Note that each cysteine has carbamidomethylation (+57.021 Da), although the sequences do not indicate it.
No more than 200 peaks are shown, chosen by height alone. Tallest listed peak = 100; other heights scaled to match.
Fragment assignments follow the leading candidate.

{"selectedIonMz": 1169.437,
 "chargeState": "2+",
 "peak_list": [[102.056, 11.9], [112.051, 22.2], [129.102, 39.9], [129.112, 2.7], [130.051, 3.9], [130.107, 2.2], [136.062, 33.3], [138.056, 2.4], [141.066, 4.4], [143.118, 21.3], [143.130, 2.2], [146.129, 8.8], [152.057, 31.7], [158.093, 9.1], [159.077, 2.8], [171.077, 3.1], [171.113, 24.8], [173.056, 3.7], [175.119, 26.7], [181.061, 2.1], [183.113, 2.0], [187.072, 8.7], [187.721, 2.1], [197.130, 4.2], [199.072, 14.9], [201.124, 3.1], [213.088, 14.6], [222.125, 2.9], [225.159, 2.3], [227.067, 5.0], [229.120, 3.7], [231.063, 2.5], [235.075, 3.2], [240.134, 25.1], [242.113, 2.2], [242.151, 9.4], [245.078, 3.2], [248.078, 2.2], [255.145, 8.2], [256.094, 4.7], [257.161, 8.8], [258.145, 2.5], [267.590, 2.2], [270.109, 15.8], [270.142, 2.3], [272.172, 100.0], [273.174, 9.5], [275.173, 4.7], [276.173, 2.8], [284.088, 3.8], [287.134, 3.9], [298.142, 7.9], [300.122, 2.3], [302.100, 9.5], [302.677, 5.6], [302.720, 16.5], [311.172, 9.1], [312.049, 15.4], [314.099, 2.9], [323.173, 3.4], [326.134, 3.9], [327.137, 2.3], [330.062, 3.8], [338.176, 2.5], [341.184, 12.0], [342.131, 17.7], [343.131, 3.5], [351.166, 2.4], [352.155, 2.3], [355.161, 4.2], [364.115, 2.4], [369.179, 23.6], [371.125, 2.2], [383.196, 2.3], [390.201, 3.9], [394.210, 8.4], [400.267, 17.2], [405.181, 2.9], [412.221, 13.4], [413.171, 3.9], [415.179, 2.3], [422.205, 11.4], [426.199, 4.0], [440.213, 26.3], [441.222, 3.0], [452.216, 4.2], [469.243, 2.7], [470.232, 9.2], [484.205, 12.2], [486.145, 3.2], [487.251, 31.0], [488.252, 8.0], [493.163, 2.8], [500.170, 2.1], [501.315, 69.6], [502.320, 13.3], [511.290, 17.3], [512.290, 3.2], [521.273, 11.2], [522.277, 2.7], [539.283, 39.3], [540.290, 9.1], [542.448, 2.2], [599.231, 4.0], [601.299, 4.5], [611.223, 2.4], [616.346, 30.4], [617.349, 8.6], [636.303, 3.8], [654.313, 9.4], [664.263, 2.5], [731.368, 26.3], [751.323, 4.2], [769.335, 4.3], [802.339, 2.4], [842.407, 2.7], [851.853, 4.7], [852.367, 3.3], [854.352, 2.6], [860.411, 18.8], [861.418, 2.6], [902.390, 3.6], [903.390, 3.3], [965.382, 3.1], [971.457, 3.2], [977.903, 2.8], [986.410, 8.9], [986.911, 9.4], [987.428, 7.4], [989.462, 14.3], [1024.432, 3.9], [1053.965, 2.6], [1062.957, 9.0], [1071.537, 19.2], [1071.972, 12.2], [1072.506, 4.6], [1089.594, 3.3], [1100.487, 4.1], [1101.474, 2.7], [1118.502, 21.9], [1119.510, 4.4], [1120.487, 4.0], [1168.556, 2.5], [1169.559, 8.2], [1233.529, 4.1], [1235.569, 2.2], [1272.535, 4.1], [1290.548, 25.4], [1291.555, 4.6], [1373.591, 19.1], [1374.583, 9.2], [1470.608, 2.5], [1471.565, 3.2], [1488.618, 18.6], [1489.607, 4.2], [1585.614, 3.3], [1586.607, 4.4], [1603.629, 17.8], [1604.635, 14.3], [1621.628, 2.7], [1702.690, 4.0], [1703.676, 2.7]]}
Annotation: 175.12 y1, 272.17 y2, 400.27 y3, 501.32 y4, 616.35 y5, 731.37 y6, 860.41 y7, 989.46 y8, 1118.50 y9, 1233.53 y10, 1290.55 y11, 1471.57 y12, 1586.61 y13, 965.38 y16^2, 171.11 b2, 242.15 b3, 158.09 y1-NH3, 255.15 y2-NH3, 842.41 y7-H2O, 971.46 y8-H2O, 1100.49 y9-H2O, 1101.47 y9-NH3, 1272.54 y11-H2O, 1373.59 y12-H3PO4, 1488.62 y13-H3PO4, 1603.63 y14-H3PO4, 1702.69 y15-H3PO4, 851.85 y15-H3PO4^2, 311.17 b4-H3PO4, 440.21 b5-H3PO4, 539.28 b6-H3PO4, 654.31 b7-H3PO4, 769.34 b8-H3PO4, 143.12 a2, 173.06 int GD, 201.12 int EV-CO, 227.07 int DE-H2O, 229.12 int EV, 231.06 int DD, 245.08 int DE, 284.09 int GDE-H2O, 302.10 int GDE, 102.06 E immonium, 273.17 y2 M+1, 502.32 y4 M+1, 540.29 b6-H3PO4 M+1, 617.35 y5 M+1, 861.42 y7 M+1, 1119.51 y9 M+1, 1291.56 y11 M+1, 1374.58 y12-H3PO4 M+1, 1604.64 y14-H3PO4 M+1
Interpretation: GLAS(+79.97)EVDDT(+79.97)GDEEEDDTKPR
Estimated confidence: 99%
Monoisotopic mass: 2336.8571 Da
Intensity explained: 49%
Bond coverage: 16 of 19
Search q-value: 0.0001
Species: Neurospora crassa
Measured neutral mass: 2336.859 Da
Order not fixed by the main ion series: G1-L2, E5-D7

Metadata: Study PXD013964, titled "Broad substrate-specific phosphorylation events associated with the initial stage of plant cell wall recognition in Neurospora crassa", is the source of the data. The sample analysed here came from Neurospora crassa. Proteolysis: trypsin. Mass spectrometer used: Q Exactive.